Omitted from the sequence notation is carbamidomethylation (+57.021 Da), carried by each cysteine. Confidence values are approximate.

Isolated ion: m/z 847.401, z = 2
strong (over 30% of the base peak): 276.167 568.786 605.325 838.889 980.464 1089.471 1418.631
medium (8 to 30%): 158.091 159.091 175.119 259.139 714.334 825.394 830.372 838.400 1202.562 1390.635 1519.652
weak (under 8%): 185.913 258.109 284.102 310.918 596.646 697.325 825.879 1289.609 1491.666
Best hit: WNQERPYDISETR
P(correct): 0.99
Alternatives: none in contention
Chemical formula: C73H108N22O25
Intensity explained: 91%
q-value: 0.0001
Source protein: Uncharacterized protein aq_1163 (aq_1163, O67227)
Protein positions: 91-103
Assignments: {"158.091": "y1-NH3+", "159.091": "Imm-W", "175.119": "y1+", "258.109": "int. QE", "259.139": "y2-NH3+", "276.167": "y2+", "284.102": "b2-NH3+", "568.786": "y9++", "605.325": "y5+", "714.334": "b5+", "838.400": "precursor-H2O++", "838.889": "precursor-NH3++", "980.464": "y8+", "1089.471": "b8+", "1202.562": "b9+", "1289.609": "b10+", "1390.635": "a11+", "1418.631": "b11+", "1519.652": "b12+"}

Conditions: Source organism: Aquifex aeolicus. Sample conditions: strain: VF5; material: cells; medium: SME mineral medium with thiosulfate under H2/CO2; time: late exponential phase; extract: total protein extract (5% SDS), S-Trap digestion. The protease here was trypsin. Recorded with HCD fragmentation (instrument: Q Exactive).